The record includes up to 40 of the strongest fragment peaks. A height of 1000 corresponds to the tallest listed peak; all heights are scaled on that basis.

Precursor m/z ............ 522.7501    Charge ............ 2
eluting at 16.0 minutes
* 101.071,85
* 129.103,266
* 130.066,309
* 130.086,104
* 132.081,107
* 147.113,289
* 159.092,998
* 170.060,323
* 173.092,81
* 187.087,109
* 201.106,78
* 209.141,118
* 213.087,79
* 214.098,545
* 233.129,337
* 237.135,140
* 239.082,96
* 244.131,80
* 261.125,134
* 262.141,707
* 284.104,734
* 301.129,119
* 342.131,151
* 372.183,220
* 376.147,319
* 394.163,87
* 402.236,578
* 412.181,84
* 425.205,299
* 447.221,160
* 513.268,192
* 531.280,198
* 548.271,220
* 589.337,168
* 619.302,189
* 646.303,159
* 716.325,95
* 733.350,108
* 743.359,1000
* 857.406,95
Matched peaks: 147.11 -> y(1) +K | 262.14 -> y(2) +D | 447.22 -> y(4) +AN | 548.27 -> y(5) +T | 619.30 -> y(6) +A | 733.35 -> y(7) +N | 129.10 -> y(1)-18 | 130.09 -> y(1)-17 | 244.13 -> y(2)-18 | 716.33 -> y(7)-17 | 101.07 -> immonium Q
Leading candidate: [-17.0265]-QSLNATANDK 90%
Mods: cyclisation to pyroglutamate on the N-terminus | Monoisotopic mass: 1043.4884 Da | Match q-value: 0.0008 | Taxon: Saccharomyces cerevisiae | Stretches of unproven order: Q1-L3, A7-N8
Probable second peptide in the scan: WNPDEPSAK, charge 2, m/z 522.24; its peaks: 301.13 -> b(2) | 402.24 -> y(4) | 531.28 -> y(5) | 646.30 -> y(6) | 743.36 -> y(7) | 857.41 -> y(8)

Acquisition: The sample material stems from Saccharomyces cerevisiae. Recorded for this sample: material: mitochondria; genotype: wild type; method: Orbitrap Exploris 480, DDA positive mode. Enzyme used for proteolysis: trypsin. Fragmentation used: HCD.